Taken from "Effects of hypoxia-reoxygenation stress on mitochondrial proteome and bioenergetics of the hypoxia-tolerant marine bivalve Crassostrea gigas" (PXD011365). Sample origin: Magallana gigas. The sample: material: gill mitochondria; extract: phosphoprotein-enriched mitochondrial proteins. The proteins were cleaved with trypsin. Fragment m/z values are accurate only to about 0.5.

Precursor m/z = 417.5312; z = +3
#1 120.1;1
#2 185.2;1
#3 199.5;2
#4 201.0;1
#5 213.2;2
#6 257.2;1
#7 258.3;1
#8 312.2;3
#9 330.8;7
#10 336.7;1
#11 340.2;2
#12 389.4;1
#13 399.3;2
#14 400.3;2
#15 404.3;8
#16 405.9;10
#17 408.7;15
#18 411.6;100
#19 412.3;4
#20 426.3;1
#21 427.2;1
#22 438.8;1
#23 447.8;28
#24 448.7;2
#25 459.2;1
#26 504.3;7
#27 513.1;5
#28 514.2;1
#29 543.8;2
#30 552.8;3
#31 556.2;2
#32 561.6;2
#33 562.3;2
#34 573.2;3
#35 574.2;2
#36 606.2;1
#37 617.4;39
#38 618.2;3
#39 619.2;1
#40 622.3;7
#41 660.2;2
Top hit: QDISFFDNHK, 0.99
PTMs: none
Theoretical neutral mass: 1249.5728 Da
Intensity explained: 55%
Backbone bonds with an ion: 5 of 9
Observed mass: 1249.572 Da
Labelled peaks:
411.6: precursor-H2O+++
447.8: y7++
404.3: y6++
504.3: y8++
513.1: y4
573.2: b5-H2O
340.2: b3-NH3
660.2: y5
514.2: y4 isotope